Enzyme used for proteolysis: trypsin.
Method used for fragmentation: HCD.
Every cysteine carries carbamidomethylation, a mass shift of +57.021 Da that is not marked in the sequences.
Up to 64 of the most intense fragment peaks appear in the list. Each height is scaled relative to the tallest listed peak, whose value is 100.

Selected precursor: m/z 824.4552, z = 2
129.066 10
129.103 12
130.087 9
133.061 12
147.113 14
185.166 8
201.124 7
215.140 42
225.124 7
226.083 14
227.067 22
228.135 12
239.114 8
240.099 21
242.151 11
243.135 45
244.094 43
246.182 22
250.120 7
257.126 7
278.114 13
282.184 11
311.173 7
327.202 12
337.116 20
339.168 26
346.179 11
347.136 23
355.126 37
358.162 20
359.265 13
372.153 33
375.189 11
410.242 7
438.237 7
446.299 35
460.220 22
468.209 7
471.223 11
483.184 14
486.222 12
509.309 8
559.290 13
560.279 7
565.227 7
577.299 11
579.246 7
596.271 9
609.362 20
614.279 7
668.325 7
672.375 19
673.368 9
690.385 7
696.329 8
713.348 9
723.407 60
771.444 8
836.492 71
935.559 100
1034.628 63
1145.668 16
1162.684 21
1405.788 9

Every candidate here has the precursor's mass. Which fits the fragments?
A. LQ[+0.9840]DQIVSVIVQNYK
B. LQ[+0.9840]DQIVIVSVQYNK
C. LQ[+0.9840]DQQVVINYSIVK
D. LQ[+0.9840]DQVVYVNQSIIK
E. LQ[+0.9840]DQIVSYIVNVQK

Option C. b and y ions matched to peaks: 6 for A, 6 for B, 15 for C, 6 for D and 6 for E.

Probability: 0.99
Peaks accounted for:
129.103,y(1)-H2O+
130.087,y(1)-NH3+
147.113,y(1)+
201.124,int SI
215.140,a(2)+
225.124,b(2)-H2O+
228.135,int QV
243.135,b(2)+
244.094,int DQ
246.182,y(2)+
250.120,int NY-CO
257.126,int QQ
278.114,int NY
327.202,int QVV
358.162,b(3)+
359.265,y(3)+
372.153,int DQQ
446.299,y(4)+
468.209,b(4)-H2O+
471.223,int DQQV
486.222,b(4)+
509.309,y(9)-NH3++
596.271,b(5)-H2O+
609.362,y(5)+
614.279,b(5)+
696.329,b(6)-NH3+
713.348,b(6)+
723.407,y(6)+
836.492,y(7)+
935.559,y(8)+
1034.628,y(9)+
1145.668,y(10)-NH3+
1162.684,y(10)+